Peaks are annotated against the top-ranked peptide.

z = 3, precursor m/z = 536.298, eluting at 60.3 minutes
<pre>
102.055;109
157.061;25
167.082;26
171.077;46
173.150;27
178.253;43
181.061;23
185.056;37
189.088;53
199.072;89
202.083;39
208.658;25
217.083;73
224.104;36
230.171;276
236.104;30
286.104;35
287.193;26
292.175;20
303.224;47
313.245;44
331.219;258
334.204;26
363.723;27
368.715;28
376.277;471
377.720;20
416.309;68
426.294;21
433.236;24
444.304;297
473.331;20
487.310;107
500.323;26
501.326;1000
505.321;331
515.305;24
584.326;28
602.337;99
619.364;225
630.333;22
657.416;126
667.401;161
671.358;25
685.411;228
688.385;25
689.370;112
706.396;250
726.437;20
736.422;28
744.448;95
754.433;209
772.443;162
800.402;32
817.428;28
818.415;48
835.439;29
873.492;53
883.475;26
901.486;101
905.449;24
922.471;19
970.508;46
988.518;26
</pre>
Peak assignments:
m/z 376.277: y1
m/z 505.321: y2
m/z 619.364: y3
m/z 706.396: y4
m/z 835.439: y5
m/z 922.471: y6
m/z 331.219: b1
m/z 444.304: b2
m/z 501.326: b3
m/z 685.411: b5
m/z 772.443: b6
m/z 901.486: b7
m/z 988.518: b8
m/z 487.310: y2-H2O
m/z 602.337: y3-NH3
m/z 688.385: y4-H2O
m/z 689.370: y4-NH3
m/z 817.428: y5-H2O
m/z 818.415: y5-NH3
m/z 905.449: y6-NH3
m/z 426.294: b2-H2O
m/z 667.401: b5-H2O
m/z 754.433: b6-H2O
m/z 883.475: b7-H2O
m/z 970.508: b8-H2O
m/z 303.224: a1
m/z 416.309: a2
m/z 473.331: a3
m/z 657.416: a5
m/z 744.448: a6
m/z 873.492: a7
m/z 189.088: internal SE-CO
m/z 199.072: internal SE-H2O
m/z 202.083: internal SN
m/z 217.083: internal SE
m/z 102.055: immonium E
m/z 230.171: intact tag
Putative peptide: (tmt)-TIGPSSESNEK(tmt)
Estimated confidence: 99%
Modified residues: a TMT 6/10/11-plex tag on the N-terminus and a TMT 6/10/11-plex tag on K11
Formula: C62[13C]8H117N15[15N]2O25
Theoretical neutral mass: 1605.8616 Da
Matched intensity: 87%
Cleavages seen: 9 of 10
From protein: Pyruvate kinase (Dhaf_2755, B8FWG8)
Position in protein: 9-19
Species: Desulfitobacterium hafniense

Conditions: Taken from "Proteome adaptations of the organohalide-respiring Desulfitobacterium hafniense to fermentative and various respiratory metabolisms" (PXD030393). The biological material was derived from Desulfitobacterium hafniense DCB-2. Digestion: trypsin. Mass spectrometer Orbitrap Fusion Lumos, fragmentation HCD.